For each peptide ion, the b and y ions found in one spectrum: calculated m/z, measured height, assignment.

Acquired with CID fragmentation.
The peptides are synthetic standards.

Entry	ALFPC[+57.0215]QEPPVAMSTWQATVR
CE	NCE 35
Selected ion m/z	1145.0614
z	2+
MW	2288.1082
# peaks
332.197[0.01] b_3
375.235[0.01] y_3
446.272[0.02] y_4
574.331[0.03] y_5
589.280[0.01] b_5
625.322[0.01] y_11²⁺
717.339[0.02] b_6
722.374[0.05] y_13²⁺
760.410[0.04] y_6
846.381[0.30] b_7
861.458[0.03] y_7
930.940[0.02] y_16²⁺
943.434[0.01] b_8
948.490[0.10] y_8
979.467[1.00] y_17²⁺
1040.487[0.01] b_9
1053.001[0.39] y_18²⁺
1079.530[0.12] y_9
1109.543[0.02] y_19²⁺
1150.567[0.07] y_10
1210.593[0.05] b_11
1249.636[0.01] y_11
1341.633[0.05] b_12
1346.688[0.03] y_12
1428.665[0.01] b_13
1443.741[0.85] y_13
1529.713[0.02] b_14
1572.784[0.08] y_14
1700.842[0.02] y_15
1715.792[0.02] b_15
1843.851[0.02] b_16
1860.873[0.01] y_16
1914.888[0.01] b_17
1957.926[0.02] y_17
$$$$

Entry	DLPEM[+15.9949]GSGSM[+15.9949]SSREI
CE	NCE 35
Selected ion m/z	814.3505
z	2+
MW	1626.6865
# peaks
229.118[0.01] b_2
261.145[0.01] y_2
326.171[0.01] b_3
413.192[0.01] y_7²⁺
417.246[0.01] y_3
455.214[0.01] b_4
504.278[0.01] y_4
513.730[0.01] y_10²⁺
587.247[0.01] y_11²⁺
591.310[0.03] y_5
602.249[0.01] b_5
651.769[0.01] y_12²⁺
659.271[0.02] b_6
684.282[0.02] b_13²⁺
700.295[1.00] y_13²⁺
738.345[0.01] y_6
746.303[0.01] b_7
748.803[0.09] b_14²⁺
756.837[0.03] y_14²⁺
803.324[0.01] b_8
825.377[0.01] y_7
882.399[0.04] y_8
890.356[0.01] b_9
969.431[0.02] y_9
1026.452[0.06] y_10
1037.391[0.01] b_10
1124.423[0.01] b_11
1173.487[0.03] y_11
1211.455[0.01] b_12
1302.530[0.01] y_12
1367.557[0.01] b_13
1399.583[0.02] y_13
1496.599[0.01] b_14
$$$$

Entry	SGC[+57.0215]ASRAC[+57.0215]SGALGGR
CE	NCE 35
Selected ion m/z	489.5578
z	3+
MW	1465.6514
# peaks
145.061[0.02] b_2
145.085[0.02] y_3²⁺
175.119[0.02] y_1
201.627[0.01] y_4²⁺
232.140[0.04] y_2
237.145[0.01] y_5²⁺
265.656[0.01] y_6²⁺
289.162[0.31] y_3
305.091[0.15] b_3
309.172[0.03] y_7²⁺
310.134[0.02] b_6²⁺
345.653[0.06] b_7²⁺
376.129[0.07] b_4
389.187[0.06] y_8²⁺
402.246[0.24] y_4
424.706[0.04] y_9²⁺
463.161[0.04] b_5
469.184[0.16] b_9²⁺
473.283[0.09] y_5
497.695[0.02] b_10²⁺
502.756[0.12] y_10²⁺
530.305[0.16] y_6
533.214[0.22] b_11²⁺
546.272[0.35] y_11²⁺
581.791[1.00] y_12²⁺
589.756[0.24] b_12²⁺
617.337[0.21] y_7
618.266[0.12] b_13²⁺
619.262[0.05] b_6
646.777[0.03] b_14²⁺
661.806[0.31] y_13²⁺
690.299[0.11] b_7
690.317[0.11] y_14²⁺
777.367[0.03] y_8
848.404[0.01] y_9
850.329[0.03] b_8
937.361[0.01] b_9
994.383[0.01] b_10
1004.505[0.01] y_10
1065.420[0.02] b_11
$$$$

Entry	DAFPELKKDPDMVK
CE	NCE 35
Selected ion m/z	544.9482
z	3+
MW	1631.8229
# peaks
187.071[0.06] b_2
189.114[0.01] y_3²⁺
246.181[0.01] y_2
295.154[0.03] y_5²⁺
334.140[0.06] b_3
352.668[0.01] y_6²⁺
377.222[0.04] y_3
401.211[0.02] b_7²⁺
416.715[0.03] y_7²⁺
431.193[0.02] b_4
465.258[0.01] b_8²⁺
492.249[0.03] y_4
522.772[0.15] b_9²⁺
537.305[0.02] y_9²⁺
571.298[0.01] b_10²⁺
589.301[0.22] y_5
601.826[0.03] y_10²⁺
628.812[0.07] b_11²⁺
650.352[0.91] y_11²⁺
673.319[0.02] b_6
694.332[0.03] b_12²⁺
704.328[0.04] y_6
723.887[1.00] y_12²⁺
743.866[0.05] b_13²⁺
759.405[0.02] y_13²⁺
801.414[0.01] b_7
832.423[0.02] y_7
929.509[0.01] b_8
960.518[0.01] y_8
1044.536[0.01] b_9
1073.602[0.01] y_9
1141.589[0.01] b_10
1202.645[0.01] y_10
1256.616[0.01] b_11
1299.698[0.01] y_11
$$$$

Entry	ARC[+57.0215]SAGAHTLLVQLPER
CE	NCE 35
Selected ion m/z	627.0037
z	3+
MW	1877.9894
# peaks
201.111[0.01] y_3²⁺
228.146[0.02] b_2
238.108[0.01] b_4²⁺
302.137[0.01] b_6²⁺
304.162[0.02] y_2
321.682[0.01] y_5²⁺
337.656[0.01] b_7²⁺
371.216[0.03] y_6²⁺
388.176[0.01] b_3
401.214[0.27] y_3
406.185[0.14] b_8²⁺
456.709[0.58] b_9²⁺
475.208[0.03] b_4
484.300[0.02] y_8²⁺
513.251[0.53] b_10²⁺
514.298[0.41] y_4
534.824[0.04] y_9²⁺
546.245[0.06] b_5
569.793[1.00] b_11²⁺
603.267[0.09] b_6
603.354[0.09] y_10²⁺
619.327[0.46] b_12²⁺
642.357[0.49] y_5
667.383[0.03] y_12²⁺
674.304[0.32] b_7
683.356[0.40] b_13²⁺
739.898[0.44] b_14²⁺
741.425[0.80] y_6
788.425[0.03] b_15²⁺
811.363[0.21] b_8
826.433[0.08] y_15²⁺
852.946[0.16] b_16²⁺
854.509[0.58] y_7
904.483[0.01] y_16²⁺
912.410[0.01] b_9
967.594[0.25] y_8
1025.495[0.02] b_10
1068.641[0.15] y_9
1138.579[0.01] b_11
1205.700[0.01] y_10
1237.647[0.01] b_12
$$$$

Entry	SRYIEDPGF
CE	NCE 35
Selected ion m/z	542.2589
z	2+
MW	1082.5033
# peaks
166.086[0.07] y_1
223.108[0.04] y_2
244.140[0.04] b_2
260.648[0.01] b_4²⁺
320.160[0.84] y_3
325.169[0.01] b_5²⁺
382.682[0.01] b_6²⁺
407.204[0.02] b_3
431.209[0.06] b_7²⁺
435.187[0.36] y_4
459.719[0.18] b_8²⁺
498.743[0.01] y_8²⁺
520.288[0.20] b_4
564.230[0.07] y_5
649.330[0.39] b_5
677.314[0.02] y_6
764.357[1.00] b_6
840.377[0.07] y_7
861.410[0.04] b_7
918.432[0.28] b_8
996.479[0.01] y_8
$$$$

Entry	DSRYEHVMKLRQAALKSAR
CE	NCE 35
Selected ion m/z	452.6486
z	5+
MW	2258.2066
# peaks
167.098[0.04] y_3²⁺
175.119[0.14] y_1
180.087[0.01] b_3²⁺
203.066[0.02] b_2
215.806[0.01] y_6³⁺
231.145[0.05] y_4²⁺
246.156[0.12] y_2
263.449[0.01] b_6³⁺
282.171[0.01] y_8³⁺
287.687[0.03] y_5²⁺
296.472[0.01] b_7³⁺
323.206[0.09] y_6²⁺
326.140[0.02] b_5²⁺
333.188[0.85] y_3
334.205[0.17] y_9³⁺
340.152[0.01] b_8³⁺
358.724[0.03] y_7²⁺
359.167[0.03] b_3
371.900[0.07] y_10³⁺
394.670[0.67] b_6²⁺
414.598[0.12] y_11³⁺
420.545[0.05] b_10³⁺
422.754[0.18] y_8²⁺
444.204[0.34] b_7²⁺
458.278[0.15] y_12³⁺
461.283[0.20] y_4
472.579[0.04] b_11³⁺
491.301[0.29] y_13³⁺
500.804[0.09] y_9²⁺
522.231[0.14] b_4
536.987[0.34] y_14³⁺
538.944[0.15] b_13³⁺
557.346[0.16] y_10²⁺
562.623[0.92] b_14³⁺
574.367[0.10] y_5
580.002[0.04] y_15³⁺
600.318[1.00] b_15³⁺
621.394[0.16] y_11²⁺
630.314[0.28] b_10²⁺
634.356[0.02] y_16³⁺
643.016[0.17] b_16³⁺
645.404[0.04] y_6
651.273[0.18] b_5
686.914[0.04] y_12²⁺
708.364[0.01] b_11²⁺
715.401[0.01] y_18³⁺
716.441[0.01] y_7
736.448[0.02] y_13²⁺
772.394[0.01] b_12²⁺
788.332[0.13] b_6
807.912[0.01] b_13²⁺
843.431[0.24] b_14²⁺
844.500[0.09] y_8
887.401[0.01] b_7
899.973[0.11] b_15²⁺
1018.441[0.01] b_8
$$$$

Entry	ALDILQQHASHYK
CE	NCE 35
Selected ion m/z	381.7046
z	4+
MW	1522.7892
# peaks
147.113[0.01] y_1
178.761[0.01] y_4³⁺
185.128[0.12] b_2
202.440[0.02] y_5³⁺
224.121[0.01] y_3²⁺
248.126[0.01] y_6³⁺
290.812[0.01] y_7³⁺
300.155[0.02] b_3
303.156[0.01] y_5²⁺
310.176[0.01] y_2
333.498[0.01] y_8³⁺
371.193[0.10] y_9³⁺
371.685[0.10] y_6²⁺
408.888[0.09] y_10³⁺
413.239[0.01] b_4
435.714[0.03] y_7²⁺
447.230[1.00] y_11³⁺
447.235[1.00] y_3
459.902[0.01] b_12³⁺
460.253[0.09] b_8²⁺
484.925[0.09] y_12³⁺
499.744[0.10] y_8²⁺
526.324[0.01] b_5
534.267[0.01] y_4
539.288[0.01] b_10²⁺
556.286[0.79] y_9²⁺
605.304[0.01] y_5
607.817[0.01] b_11²⁺
612.828[0.02] y_10²⁺
654.382[0.01] b_6
670.341[0.01] y_11²⁺
689.349[0.01] b_12²⁺
742.363[0.01] y_6
870.422[0.01] y_7
$$$$

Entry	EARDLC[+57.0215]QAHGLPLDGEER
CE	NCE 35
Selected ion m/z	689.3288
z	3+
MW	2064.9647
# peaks
201.087[0.01] b_2
217.106[0.01] y_3²⁺
236.611[0.01] b_4²⁺
245.616[0.01] y_4²⁺
293.153[0.01] b_5²⁺
303.130[0.01] y_5²⁺
304.162[0.14] y_2
357.188[0.02] b_3
373.169[0.01] b_6²⁺
408.198[0.04] y_7²⁺
433.204[0.01] y_3
437.198[0.05] b_7²⁺
464.740[0.01] y_8²⁺
472.215[0.06] b_4
490.226[0.28] y_4
493.251[0.01] y_9²⁺
541.246[0.19] b_9²⁺
561.781[0.22] y_10²⁺
569.757[0.48] b_10²⁺
585.299[0.02] b_5
597.299[0.01] y_11²⁺
605.253[0.05] y_5
626.299[0.40] b_11²⁺
661.328[0.02] y_12²⁺
674.825[0.01] b_12²⁺
718.337[0.03] y_6
731.367[0.02] b_13²⁺
741.344[0.02] y_13²⁺
745.330[0.02] b_6
788.880[0.26] b_14²⁺
797.886[0.06] y_14²⁺
815.389[1.00] y_7
817.391[0.09] b_15²⁺
855.399[0.04] y_15²⁺
873.388[0.13] b_7
881.912[0.26] b_16²⁺
928.473[0.10] y_8
933.450[0.01] y_16²⁺
944.425[0.20] b_8
946.434[0.07] b_17²⁺
985.495[0.32] y_9
1081.484[0.02] b_9
1122.554[0.05] y_10
1138.506[0.01] b_10
1193.591[0.01] y_11
1251.590[0.04] b_11
1321.650[0.01] y_12
$$$$

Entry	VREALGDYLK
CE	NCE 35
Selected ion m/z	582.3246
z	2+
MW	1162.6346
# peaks
256.177[0.02] b_2
260.197[0.08] y_2
298.158[0.01] y_5²⁺
371.198[0.01] b_7²⁺
385.219[0.02] b_3
390.219[0.01] y_7²⁺
423.260[0.53] y_3
452.730[0.04] b_8²⁺
456.257[0.02] b_4
509.272[0.02] b_9²⁺
532.790[0.02] y_9²⁺
538.287[0.04] y_4
569.341[0.06] b_5
595.309[0.06] y_5
626.362[0.03] b_6
708.393[0.04] y_6
741.389[1.00] b_7
779.430[0.05] y_7
904.452[0.49] b_8
908.472[0.09] y_8
1017.536[0.63] b_9
$$$$

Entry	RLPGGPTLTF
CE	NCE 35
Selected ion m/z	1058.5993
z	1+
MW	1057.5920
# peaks
367.245[0.01] b_3
380.218[0.02] y_3
424.267[0.09] b_4
481.266[0.08] y_4
481.288[0.08] b_5
578.318[0.07] y_5
578.341[0.07] b_6
635.340[0.09] y_6
679.389[0.07] b_7
692.361[0.03] y_7
789.414[1.00] y_8
792.473[0.13] b_8
893.520[0.57] b_9
902.498[0.26] y_9
$$$$

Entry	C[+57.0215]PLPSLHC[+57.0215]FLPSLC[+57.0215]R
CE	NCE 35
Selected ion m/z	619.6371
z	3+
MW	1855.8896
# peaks
175.119[0.01] y_1
258.091[0.03] b_2
268.136[0.01] y_4²⁺
316.663[0.15] y_5²⁺
335.150[0.01] y_2
371.175[0.24] b_3
373.205[0.02] y_6²⁺
403.205[0.07] b_7²⁺
448.234[0.02] y_3
468.228[0.01] b_4
483.220[0.17] b_8²⁺
526.754[0.07] y_8²⁺
535.266[0.10] y_4
555.260[0.01] b_5
556.754[0.38] b_9²⁺
595.284[0.07] y_9²⁺
613.296[0.01] b_10²⁺
632.318[1.00] y_5
661.823[0.01] b_11²⁺
668.344[0.03] b_6
695.342[0.03] y_11²⁺
705.339[0.01] b_12²⁺
743.868[0.78] y_12²⁺
745.403[0.34] y_6
761.881[0.01] b_13²⁺
800.410[0.23] y_13²⁺
805.403[0.07] b_7
841.896[0.01] b_14²⁺
848.937[0.07] y_14²⁺
892.471[0.12] y_7
965.433[0.01] b_8
1052.502[0.06] y_8
1112.502[0.01] b_9
1189.561[0.01] y_9
1225.586[0.03] b_10
1389.677[0.01] y_11
1486.729[0.01] y_12
$$$$

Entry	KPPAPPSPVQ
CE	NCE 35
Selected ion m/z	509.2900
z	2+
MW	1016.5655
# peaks
147.076[0.08] y_1
226.155[0.06] b_2
246.145[0.02] y_2
246.152[0.02] b_5²⁺
323.208[0.01] b_3
338.195[0.01] b_7²⁺
343.198[0.27] y_3
386.721[0.06] b_8²⁺
394.245[0.88] b_4
430.230[0.03] y_4
436.255[0.10] b_9²⁺
491.298[0.07] b_5
527.282[0.05] y_5
588.350[0.02] b_6
624.335[1.00] y_6
675.382[0.38] b_7
695.372[0.01] y_7
772.435[0.02] b_8
792.425[0.06] y_8
871.504[0.74] b_9
889.478[0.02] y_9
$$$$